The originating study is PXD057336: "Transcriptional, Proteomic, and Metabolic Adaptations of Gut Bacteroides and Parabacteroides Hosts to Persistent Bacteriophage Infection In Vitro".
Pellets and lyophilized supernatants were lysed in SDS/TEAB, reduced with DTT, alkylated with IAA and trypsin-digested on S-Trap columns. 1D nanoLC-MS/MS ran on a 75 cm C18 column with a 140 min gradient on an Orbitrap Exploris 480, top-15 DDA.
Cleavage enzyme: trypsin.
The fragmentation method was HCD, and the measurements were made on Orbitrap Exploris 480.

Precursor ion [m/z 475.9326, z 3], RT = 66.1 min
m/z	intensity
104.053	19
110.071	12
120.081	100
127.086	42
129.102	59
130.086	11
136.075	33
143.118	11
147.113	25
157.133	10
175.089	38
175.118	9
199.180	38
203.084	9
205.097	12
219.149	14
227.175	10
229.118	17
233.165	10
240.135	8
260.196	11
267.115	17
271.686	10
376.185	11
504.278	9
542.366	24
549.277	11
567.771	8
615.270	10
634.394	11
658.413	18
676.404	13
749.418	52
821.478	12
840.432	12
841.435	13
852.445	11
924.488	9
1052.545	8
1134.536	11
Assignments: 120.081 [Imm-F] | 129.102 [y1-H2O] | 199.180 [a2] | 147.113 [y1] | 110.071 [Imm-H] | 130.086 [y1-NH3] | 227.175 [b2] | 924.488 [y8] | 1052.545 [y10]
Possible identities:
* ILFGAGELNNLHK: 0.90
Mods: none
Molecular formula: C65H104N18O18
Explained intensity: 35%
Cleavages seen: 4 of 12